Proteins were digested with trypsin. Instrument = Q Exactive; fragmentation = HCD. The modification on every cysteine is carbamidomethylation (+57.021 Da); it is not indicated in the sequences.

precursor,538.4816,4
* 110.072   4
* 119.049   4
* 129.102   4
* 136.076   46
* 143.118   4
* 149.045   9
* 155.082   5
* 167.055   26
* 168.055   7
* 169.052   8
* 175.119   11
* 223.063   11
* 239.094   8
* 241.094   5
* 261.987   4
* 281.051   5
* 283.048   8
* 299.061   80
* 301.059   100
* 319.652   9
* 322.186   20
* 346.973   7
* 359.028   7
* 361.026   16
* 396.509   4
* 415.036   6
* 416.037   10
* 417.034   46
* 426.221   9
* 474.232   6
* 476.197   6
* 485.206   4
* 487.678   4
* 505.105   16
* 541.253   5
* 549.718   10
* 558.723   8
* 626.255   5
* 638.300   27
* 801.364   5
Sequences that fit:
1. PGSPYHDQSM(ox)YAYPDNHR (0.90)
PTMs: oxidation on M10 | Formula: C93H127N27O31S | Theoretical neutral mass: 2149.8912 Da | Intensity explained: 25% | Observed mass: 2149.897 Da | Order taken from the database: P1-G2, S3-S9, Y11-A12, P14-D15, N16-H17
Fragment assignments:
110.072,Imm-H
136.076,Imm-Y
155.082,b2
175.119,y1
319.652,y5++
426.221,y3
476.197,b9-H2O++
485.206,b9++
549.718,b10-H2O++
558.723,b10++
638.300,y5
801.364,y6